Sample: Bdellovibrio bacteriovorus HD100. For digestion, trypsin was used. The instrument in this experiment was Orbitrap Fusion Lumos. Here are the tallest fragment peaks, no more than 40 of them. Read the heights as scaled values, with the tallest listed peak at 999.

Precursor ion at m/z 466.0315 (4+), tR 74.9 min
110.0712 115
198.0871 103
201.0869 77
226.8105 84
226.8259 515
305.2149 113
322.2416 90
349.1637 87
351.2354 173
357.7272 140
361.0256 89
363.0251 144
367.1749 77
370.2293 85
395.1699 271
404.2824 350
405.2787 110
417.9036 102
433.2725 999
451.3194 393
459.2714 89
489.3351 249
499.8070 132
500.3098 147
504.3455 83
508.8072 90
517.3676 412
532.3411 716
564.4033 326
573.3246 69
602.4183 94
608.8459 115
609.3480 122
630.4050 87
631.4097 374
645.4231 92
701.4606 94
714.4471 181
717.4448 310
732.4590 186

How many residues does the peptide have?
Residue count: 11.

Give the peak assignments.
110.0712 [imm H], 201.0869 [AE internal], 305.2149 [whole tag], 351.2354 [y3++], 405.2787 [a1], 433.2725 [b1], 451.3194 [y1], 459.2714 [y5++], 504.3455 [a2], 508.8072 [y6++], 532.3411 [b2], 564.4033 [y2], 573.3246 [y7++], 608.8459 [y8++], 609.3480 [y8++ 13C], 645.4231 [b3], 701.4606 [y3]

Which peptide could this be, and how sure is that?
[TMTpro]-QVLAEVTDHLK[TMTpro]
Certainty: 0.99
Lower-ranked matches: none in contention

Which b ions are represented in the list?
b1, b2 and b3.

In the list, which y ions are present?
y1, y2, y3, y5, y6, y7 and y8.